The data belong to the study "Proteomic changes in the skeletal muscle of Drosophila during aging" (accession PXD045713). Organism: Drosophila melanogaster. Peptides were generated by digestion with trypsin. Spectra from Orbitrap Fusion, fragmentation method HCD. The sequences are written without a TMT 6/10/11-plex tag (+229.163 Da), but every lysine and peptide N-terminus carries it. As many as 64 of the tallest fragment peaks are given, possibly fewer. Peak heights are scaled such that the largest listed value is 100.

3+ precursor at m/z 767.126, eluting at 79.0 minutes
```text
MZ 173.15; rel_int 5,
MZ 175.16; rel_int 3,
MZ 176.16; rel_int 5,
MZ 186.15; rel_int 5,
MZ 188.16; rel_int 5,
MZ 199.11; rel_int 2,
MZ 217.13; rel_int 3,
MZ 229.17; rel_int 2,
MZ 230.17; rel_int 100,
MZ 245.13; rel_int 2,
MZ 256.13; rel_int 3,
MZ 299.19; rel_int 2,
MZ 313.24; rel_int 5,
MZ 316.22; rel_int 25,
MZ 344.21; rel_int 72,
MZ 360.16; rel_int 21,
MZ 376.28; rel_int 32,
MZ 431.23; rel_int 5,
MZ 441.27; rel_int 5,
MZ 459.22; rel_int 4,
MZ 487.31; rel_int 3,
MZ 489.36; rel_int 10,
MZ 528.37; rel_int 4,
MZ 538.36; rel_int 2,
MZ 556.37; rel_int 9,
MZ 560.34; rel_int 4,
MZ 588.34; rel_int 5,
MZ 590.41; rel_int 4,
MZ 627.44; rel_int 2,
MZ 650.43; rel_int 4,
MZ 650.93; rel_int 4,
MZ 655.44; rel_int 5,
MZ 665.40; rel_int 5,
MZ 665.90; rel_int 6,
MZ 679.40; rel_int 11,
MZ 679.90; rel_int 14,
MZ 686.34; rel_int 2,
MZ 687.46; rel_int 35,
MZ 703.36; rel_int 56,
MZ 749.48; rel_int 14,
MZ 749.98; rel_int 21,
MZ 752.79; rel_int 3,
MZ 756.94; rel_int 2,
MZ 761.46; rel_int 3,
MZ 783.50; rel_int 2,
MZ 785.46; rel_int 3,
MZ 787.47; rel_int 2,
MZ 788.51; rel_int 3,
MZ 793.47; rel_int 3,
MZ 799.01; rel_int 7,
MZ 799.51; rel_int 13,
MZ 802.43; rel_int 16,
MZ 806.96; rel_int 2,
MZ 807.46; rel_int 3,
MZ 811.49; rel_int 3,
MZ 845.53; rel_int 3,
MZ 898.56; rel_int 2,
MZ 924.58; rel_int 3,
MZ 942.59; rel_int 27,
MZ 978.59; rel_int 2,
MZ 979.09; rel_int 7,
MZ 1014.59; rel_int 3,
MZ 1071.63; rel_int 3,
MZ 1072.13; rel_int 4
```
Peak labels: y1 +K 376.28 | y2 +I 489.36 | y3 +T 590.41 | y4 +P 687.46 | y5 +T 788.51 | y6 +G 845.53 | y7 +P 942.59 | y8²⁺ +K 650.43 | y10²⁺ +PT 749.48 | y11²⁺ +V 799.01 | y14²⁺ +PFD 978.59 | b1 +N 344.21 | b2 +P 441.27 | b3 +F 588.34 | b4 +D 703.36 | b5 +V 802.43 | b8²⁺ +PTK 679.40 | b11²⁺ +PGT 806.96 | y7-H2O 924.58 | b4-NH3 686.34 | a1 316.22 | a3 560.34 | precursor-NH3³⁺ 761.46 | internal PT 199.11 | internal PF-CO 217.13 | internal PF 245.13 | internal PGT 256.13 | internal PFD 360.16 | internal PFDV 459.22 | internal PTK-H2O 538.36 | internal PTK 556.37 | internal VPTK 655.44 | internal PTKPGT 811.49 | tag ion 230.17 | y8²⁺ 13C 650.93 | b8²⁺ 13C 679.90 | y10²⁺ 13C 749.98 | y11²⁺ 13C 799.51 | b11²⁺ 13C 807.46
Candidate: NPFDVPTKPGTPTIK [high, 99%]
Modified residues: only the fixed ones
Chemical formula: C98[13C]12H178N21[15N]3O28
Calculated mass: 2298.3556 Da
Matched intensity: 86%
Cleavages seen: 13 of 14
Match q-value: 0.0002
Species: Drosophila melanogaster
Observed mass: 2298.356 Da
Stretches of unproven order: P6-T7